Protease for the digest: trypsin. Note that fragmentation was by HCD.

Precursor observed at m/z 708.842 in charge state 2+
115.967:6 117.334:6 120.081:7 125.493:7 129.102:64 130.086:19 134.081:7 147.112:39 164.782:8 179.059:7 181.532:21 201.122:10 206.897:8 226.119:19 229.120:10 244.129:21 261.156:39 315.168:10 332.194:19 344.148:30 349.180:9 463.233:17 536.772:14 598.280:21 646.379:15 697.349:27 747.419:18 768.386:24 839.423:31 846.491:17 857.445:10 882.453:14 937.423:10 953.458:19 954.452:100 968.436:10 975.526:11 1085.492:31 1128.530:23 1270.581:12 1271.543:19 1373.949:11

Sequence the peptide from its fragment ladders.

The neutral mass calculated from the precursor m/z 708.842 and charge 2+ is 1415.669 Da.

The y ions, taken from the C-terminus, build up from water plus a proton (19.018):
y1 147.112: +128.094 = K
y2 261.156: +114.044 = N
y3 332.194: +71.038 = A
y4 463.233: +131.039 = M
Intact peptide (MH+) less the final y ion: 953.44 = an unresolved gap

The b series goes from the N-terminus, and its starting value is a proton (1.007):
b 598.280: +597.273 = an unresolved gap
b 697.349: +99.069 = V
b 768.386: +71.037 = A
b 839.423: +71.037 = A
b 954.452: +115.029 = possibly D
b 1085.492: +131.040 = M
b 1270.581: +185.089 = a mass that would fit A + N, or G + Q
Going from the last b ion to the whole peptide (MH+ minus water): 128.09 = K

From these steps alone: [597.273]VAA[115.029]MANK.

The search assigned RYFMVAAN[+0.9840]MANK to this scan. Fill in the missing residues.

597.273 Da is RYFM, whose residues add up to 597.273.
115.029 Da is N[+0.9840], whose residues add up to 115.027.
The peptide's calculated mass is 1415.669 Da.

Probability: 0.99
Fragment matches:
* 120.08 = imm. F
* 129.10 = y1-H2O
* 130.09 = y1-NH3
* 147.11 = y1
* 244.13 = y2-NH3
* 261.16 = y2
* 315.17 = y3-NH3
* 332.19 = y3
* 463.23 = y4
* 598.28 = b4
* 697.35 = b5
* 768.39 = b6
* 839.42 = b7
* 937.42 = b8-NH3
* 954.45 = b8
* 1085.49 = b9
* 1270.58 = b11